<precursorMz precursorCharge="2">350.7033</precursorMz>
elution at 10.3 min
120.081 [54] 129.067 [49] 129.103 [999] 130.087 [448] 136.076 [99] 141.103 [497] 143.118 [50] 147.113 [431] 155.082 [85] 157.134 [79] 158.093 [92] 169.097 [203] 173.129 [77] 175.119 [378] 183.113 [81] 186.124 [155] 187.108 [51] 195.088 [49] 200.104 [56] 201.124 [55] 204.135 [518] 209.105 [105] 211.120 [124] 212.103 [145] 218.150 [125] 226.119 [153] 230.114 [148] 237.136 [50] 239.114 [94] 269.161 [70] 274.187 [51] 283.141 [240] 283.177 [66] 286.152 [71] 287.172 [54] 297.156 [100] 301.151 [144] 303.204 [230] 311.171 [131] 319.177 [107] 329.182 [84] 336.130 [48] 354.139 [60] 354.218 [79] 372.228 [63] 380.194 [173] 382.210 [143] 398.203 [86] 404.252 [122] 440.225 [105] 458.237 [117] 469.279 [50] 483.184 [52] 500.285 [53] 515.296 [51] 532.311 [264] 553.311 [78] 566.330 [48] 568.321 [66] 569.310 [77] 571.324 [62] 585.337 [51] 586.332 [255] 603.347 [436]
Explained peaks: 147.113 y1; 204.135 y2; 303.204 y3; 404.252 y4; 532.311 y6; 603.347 y7; 169.097 b2; 226.119 b3; 297.156 b4; 398.203 b5; 129.103 y1-H2O; 130.087 y1-NH3; 186.124 y2-H2O; 187.108 y2-NH3; 585.337 y7-H2O; 380.194 b5-H2O; 141.103 a2; 269.161 a4; 129.067 int AG; 173.129 int TV-CO; 183.113 int TV-H2O; 200.104 int AGA; 201.124 int TV; 212.103 int GAT-H2O; 230.114 int GAT; 301.151 int AGAT; 329.182 int GATV
What it could be: {"PAGATVGK": "99%"}
Modified residues: none | Calculated monoisotopic mass: 699.3915 Da | Mass error: +0.7 ppm | Matched intensity: 62% | Bond coverage: 7 of 7 | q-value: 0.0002 | Stretches of unproven order: none

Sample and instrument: The sample was prepared from Moorella thermoacetica ATCC 39073. Conditions of this sample: strain: ATCC 39073. The proteins underwent trypsin digestion. Acquisition: HCD on Orbitrap Fusion Lumos.